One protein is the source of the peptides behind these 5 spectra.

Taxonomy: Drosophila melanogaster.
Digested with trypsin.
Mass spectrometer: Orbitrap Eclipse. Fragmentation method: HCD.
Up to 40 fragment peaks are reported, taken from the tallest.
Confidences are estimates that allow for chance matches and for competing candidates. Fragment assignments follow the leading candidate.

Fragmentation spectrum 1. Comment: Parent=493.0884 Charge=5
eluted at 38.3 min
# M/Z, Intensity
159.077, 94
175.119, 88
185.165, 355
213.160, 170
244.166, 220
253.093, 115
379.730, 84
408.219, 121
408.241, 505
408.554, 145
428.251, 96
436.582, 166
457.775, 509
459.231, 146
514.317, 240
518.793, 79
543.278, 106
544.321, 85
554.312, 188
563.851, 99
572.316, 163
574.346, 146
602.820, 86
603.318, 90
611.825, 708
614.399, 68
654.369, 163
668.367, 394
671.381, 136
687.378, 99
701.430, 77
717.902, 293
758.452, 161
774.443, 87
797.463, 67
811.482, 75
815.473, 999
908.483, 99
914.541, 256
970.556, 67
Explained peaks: y2 +PK = 244.166, y5 +TRI = 614.399, y6 +S = 701.430, y7 +G = 758.452, y7²⁺ = 379.730, y8 +G = 815.473, y8²⁺ = 408.241, y9 +V = 914.541, y9²⁺ = 457.775, y10²⁺ +L = 514.317, y11²⁺ +V = 563.851, b4 = 428.251, b5 +D = 543.278, b9 = 970.556, b10²⁺ +H = 554.312, b11²⁺ +D = 611.825, b11³⁺ = 408.219, b12²⁺ +I = 668.367, b13²⁺ +V = 717.902, b14²⁺ +L = 774.443, y8-H2O = 797.463, b11-H2O²⁺ = 602.820, b11-NH3²⁺ = 603.318, a2 = 159.077, int(VI-CO) = 185.165, int(VI) = 213.160, int(HD) = 253.093, b11³⁺ isotope = 408.554
ID: DAKLDKSVIHDIVLVGGSTRIPK (confidence 0.99)

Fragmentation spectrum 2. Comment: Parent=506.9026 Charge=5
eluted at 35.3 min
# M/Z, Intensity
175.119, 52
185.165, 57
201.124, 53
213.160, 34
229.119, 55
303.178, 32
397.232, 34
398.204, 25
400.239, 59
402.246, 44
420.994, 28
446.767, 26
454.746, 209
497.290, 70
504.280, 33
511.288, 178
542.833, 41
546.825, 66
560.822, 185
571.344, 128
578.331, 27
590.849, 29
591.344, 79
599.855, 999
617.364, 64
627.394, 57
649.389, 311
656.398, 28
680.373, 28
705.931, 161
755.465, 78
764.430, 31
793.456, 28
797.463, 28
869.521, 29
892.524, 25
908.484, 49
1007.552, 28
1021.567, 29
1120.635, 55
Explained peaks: y1 +R = 175.119, y2 +Q = 303.178, y3 +V = 402.246, y5 +PK = 627.394, y9²⁺ = 542.833, y10²⁺ +G = 571.344, y11²⁺ +G = 599.855, y11³⁺ = 400.239, y12²⁺ +V = 649.389, y13²⁺ +L = 705.931, y14²⁺ +V = 755.465, y16²⁺ +DI = 869.521, b2 +LD = 229.119, b6 = 656.398, b7 +H = 793.456, b7²⁺ = 397.232, b8 +D = 908.484, b8²⁺ = 454.746, b9 +I = 1021.567, b9²⁺ = 511.288, b10 +V = 1120.635, b10²⁺ = 560.822, b11²⁺ +L = 617.364, y11-H2O²⁺ = 590.849, y11-NH3²⁺ = 591.344, a2 = 201.124, int(VI-CO) = 185.165, int(VI) = 213.160
ID: LDKSVIHDIVLVGGSTRIPKVQR (confidence 0.99)

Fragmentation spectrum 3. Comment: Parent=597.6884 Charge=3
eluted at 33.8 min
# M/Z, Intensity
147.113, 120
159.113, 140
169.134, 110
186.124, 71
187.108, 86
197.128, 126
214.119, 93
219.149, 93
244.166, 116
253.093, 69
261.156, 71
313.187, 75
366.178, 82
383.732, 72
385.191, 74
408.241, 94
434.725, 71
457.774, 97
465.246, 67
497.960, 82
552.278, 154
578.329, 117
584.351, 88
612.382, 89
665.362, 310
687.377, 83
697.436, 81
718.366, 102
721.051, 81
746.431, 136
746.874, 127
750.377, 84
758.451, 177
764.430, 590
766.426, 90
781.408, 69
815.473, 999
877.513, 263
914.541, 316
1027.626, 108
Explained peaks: y1 +K = 147.113, y2 +P = 244.166, y7 = 758.451, y8 +G = 815.473, y8²⁺ = 408.241, y9 +V = 914.541, y9²⁺ = 457.774, y10 +L = 1027.626, y14²⁺ = 746.431, y14³⁺ = 497.960, b2 +SV = 187.108, b5 +IHD = 552.278, b6 +I = 665.362, b7 +V = 764.430, b8 +L = 877.513, a2 = 159.113, int(VGG) = 214.119, int(HD) = 253.093, int(IHD) = 366.178, int(VIHD) = 465.246
ID: SVIHDIVLVGGSTRIPK (confidence 0.99)

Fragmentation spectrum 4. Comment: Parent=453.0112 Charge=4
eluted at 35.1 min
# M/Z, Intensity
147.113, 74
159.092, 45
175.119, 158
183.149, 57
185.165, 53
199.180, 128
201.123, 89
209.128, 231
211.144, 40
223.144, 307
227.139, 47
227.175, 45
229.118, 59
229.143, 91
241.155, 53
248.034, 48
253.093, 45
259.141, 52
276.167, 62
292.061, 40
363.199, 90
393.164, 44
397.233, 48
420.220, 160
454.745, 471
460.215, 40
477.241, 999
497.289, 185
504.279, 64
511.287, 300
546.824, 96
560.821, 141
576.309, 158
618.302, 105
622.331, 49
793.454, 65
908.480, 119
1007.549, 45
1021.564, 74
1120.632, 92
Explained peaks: y1 +R = 175.119, y2 +T = 276.167, y3 +S = 363.199, y4 +G = 420.220, y5 +G = 477.241, y6 +V = 576.309, b2 +LD = 229.118, b7 = 793.454, b7²⁺ = 397.233, b8 +D = 908.480, b8²⁺ = 454.745, b9 +I = 1021.564, b9²⁺ = 511.287, b10 +V = 1120.632, b10²⁺ = 560.821, y2-NH3 = 259.141, y5-NH3 = 460.215, a2 = 201.123, int(HD) = 253.093
ID: LDKSVIHDIVLVGGSTR (confidence 0.99)

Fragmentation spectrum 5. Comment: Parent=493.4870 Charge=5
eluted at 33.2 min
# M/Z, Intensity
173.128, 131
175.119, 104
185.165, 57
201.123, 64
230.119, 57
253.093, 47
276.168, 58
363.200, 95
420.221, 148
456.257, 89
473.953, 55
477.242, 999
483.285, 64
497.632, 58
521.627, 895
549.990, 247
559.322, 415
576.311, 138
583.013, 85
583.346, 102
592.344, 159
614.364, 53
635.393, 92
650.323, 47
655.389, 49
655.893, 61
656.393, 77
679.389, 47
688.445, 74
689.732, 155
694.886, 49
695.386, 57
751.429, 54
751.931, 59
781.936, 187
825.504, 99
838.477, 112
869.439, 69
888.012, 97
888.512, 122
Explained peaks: y1 +R = 175.119, y2 +T = 276.168, y3 +S = 363.200, y4 +G = 420.221, y5 +G = 477.242, y6 +V = 576.311, b4 = 456.257, b6 +AK = 655.389, b12²⁺ = 655.893, b13³⁺ +H = 483.285, b14²⁺ +D = 781.936, b14³⁺ = 521.627, b15²⁺ +I = 838.477, b15³⁺ = 559.322, b16²⁺ +V = 888.012, b16³⁺ = 592.344, y5-H2O²⁺ = 230.119, int(HD) = 253.093, b12²⁺ isotope = 656.393, b16²⁺ isotope = 888.512
ID: ALRDAKLDKSVIHDIVLVGGSTR (confidence 0.99)

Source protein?
Heat shock 70 kDa protein cognate 4 (Hsc70-4, P11147).

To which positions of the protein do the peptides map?
ALRDAKLDKSVIHDIVLVGGSTR (320-342), DAKLDKSVIHDIVLVGGSTRIPK (323-345), LDKSVIHDIVLVGGSTR (326-342), LDKSVIHDIVLVGGSTRIPKVQR (326-348), SVIHDIVLVGGSTRIPK (329-345).

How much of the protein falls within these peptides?
Coverage by residue: 29 of 651 (4%).